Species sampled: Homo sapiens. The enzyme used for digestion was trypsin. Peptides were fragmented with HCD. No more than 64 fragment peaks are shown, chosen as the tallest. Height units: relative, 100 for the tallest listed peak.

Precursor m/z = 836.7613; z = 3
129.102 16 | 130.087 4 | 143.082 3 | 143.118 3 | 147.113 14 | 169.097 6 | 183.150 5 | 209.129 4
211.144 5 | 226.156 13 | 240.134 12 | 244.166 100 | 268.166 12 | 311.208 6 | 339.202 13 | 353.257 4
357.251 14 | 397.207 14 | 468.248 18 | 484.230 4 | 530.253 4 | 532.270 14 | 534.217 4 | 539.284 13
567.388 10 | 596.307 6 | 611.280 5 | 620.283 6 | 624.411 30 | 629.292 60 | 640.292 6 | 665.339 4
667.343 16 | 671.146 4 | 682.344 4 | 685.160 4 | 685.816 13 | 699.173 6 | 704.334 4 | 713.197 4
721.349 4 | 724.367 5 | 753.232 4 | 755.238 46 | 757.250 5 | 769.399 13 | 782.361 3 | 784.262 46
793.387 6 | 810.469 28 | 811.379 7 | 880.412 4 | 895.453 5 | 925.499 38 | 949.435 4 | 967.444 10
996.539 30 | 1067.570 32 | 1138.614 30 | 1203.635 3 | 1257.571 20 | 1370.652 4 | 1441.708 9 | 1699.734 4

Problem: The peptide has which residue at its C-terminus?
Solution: Lysine, symbol K.

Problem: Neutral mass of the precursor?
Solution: 2507.262 Da, from (m/z − 1.00728) × 3.

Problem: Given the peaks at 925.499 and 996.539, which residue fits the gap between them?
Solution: The spacing of 71.040 matches alanine (A), whose residue mass is 71.037.

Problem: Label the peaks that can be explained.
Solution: 147.11 [y1 +K], 244.17 [y2 +P], 357.25 [y3 +L], 567.39 [y5 +PL], 624.41 [y6 +G], 810.47 [y8 +GE], 925.50 [y9 +D], 996.54 [y10 +A], 1067.57 [y11 +A], 1138.61 [y12 +A], 169.10 [b2 +AP], 240.13 [b3 +A], 339.20 [b4 +V], 468.25 [b5 +E], 539.28 [b6 +A], 596.31 [b7 +G], 667.34 [b8 +A], 724.37 [b9 +G], 1257.57 [b15], 1370.65 [b16 +L], 1441.71 [b17 +A], 129.10 [y1-H2O], 130.09 [y1-NH3], 226.16 [y2-H2O], 793.39 [b10-H2O], 880.41 [b11-H2O], 967.44 [b12-H2O], 311.21 [a4], 143.08 [internal AA], 183.15 [internal PL-CO], 211.14 [internal PL], 268.17 [internal PAV], 397.21 [internal PAVE]

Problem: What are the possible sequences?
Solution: APAVEAGAGSSSSQGLAAADGEGPLLPK
Match confidence: 0.99

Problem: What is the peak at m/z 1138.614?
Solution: Peak m/z 1138.614 -> y12: the last 12 residues (AAADGEGPLLPK), charge 1+.

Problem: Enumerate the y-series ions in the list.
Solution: y1, y2, y3, y5, y6, y8, y9, y10, y11 and y12.

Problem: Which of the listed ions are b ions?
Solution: b2, b3, b4, b5, b6, b7, b8, b9, b15, b16 and b17.

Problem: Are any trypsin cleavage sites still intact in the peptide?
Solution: There are none.